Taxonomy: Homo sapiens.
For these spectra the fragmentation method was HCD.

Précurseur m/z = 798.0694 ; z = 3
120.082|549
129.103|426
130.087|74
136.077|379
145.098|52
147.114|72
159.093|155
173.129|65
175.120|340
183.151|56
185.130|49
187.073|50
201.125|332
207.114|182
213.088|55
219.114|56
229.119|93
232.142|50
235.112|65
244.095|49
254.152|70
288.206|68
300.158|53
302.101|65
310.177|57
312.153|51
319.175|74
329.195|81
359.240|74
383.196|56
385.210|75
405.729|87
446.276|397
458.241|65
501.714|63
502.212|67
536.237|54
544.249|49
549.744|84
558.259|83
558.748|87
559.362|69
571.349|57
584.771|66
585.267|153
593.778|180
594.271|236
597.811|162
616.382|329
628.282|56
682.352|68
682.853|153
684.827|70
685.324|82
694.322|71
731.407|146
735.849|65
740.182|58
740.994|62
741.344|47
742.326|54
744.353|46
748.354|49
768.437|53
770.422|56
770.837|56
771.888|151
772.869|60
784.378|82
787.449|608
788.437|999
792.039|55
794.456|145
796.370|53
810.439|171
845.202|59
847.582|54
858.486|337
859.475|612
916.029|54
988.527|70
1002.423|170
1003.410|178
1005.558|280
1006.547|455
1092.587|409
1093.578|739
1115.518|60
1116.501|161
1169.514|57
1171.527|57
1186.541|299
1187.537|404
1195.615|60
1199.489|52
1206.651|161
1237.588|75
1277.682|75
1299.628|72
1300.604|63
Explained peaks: y1 +R 175.120; y2 +L 288.206; y3 +A 359.240; y4 +S 446.276; y5 +L 559.362; y6 +G 616.382; y7 +N(+0.98) 731.407; y8 +G 788.437; y9 +A 859.475; y10 +F 1006.547; y11 +S 1093.578; y12 +I 1206.651; y13 +A 1277.682; b9 1002.423; b9^2+ 501.714; b10 +L 1115.518; b10^2+ 558.259; b11 +A 1186.541; b11^2+ 593.778; b12 +I 1299.628; y8-H2O 770.422; y10-H2O 988.527; b10-NH3^2+ 549.744; b11-NH3 1169.514; b11-H2O^2+ 584.771; b11-NH3^2+ 585.267; b13-H2O^2+ 684.827; b13-NH3^2+ 685.324; internal IS-CO 173.129; internal LA 185.130; internal GE 187.073; internal IS 201.125; internal SF-CO 207.114; internal FA 219.114; internal DL 229.119; internal SF 235.112; internal QD 244.095; internal DLA 300.158; internal GED 302.101; immonium F 120.082; b9^2+ iso1 502.212; b11 iso1 1187.537
Peptide call: KQSGEDNQDLAISFAGN(+0.98)GLSALR 99%
Calculated monoisotopic mass: 2391.1666 Da
Matched intensity: 55%
Observed mass: 2391.186 Da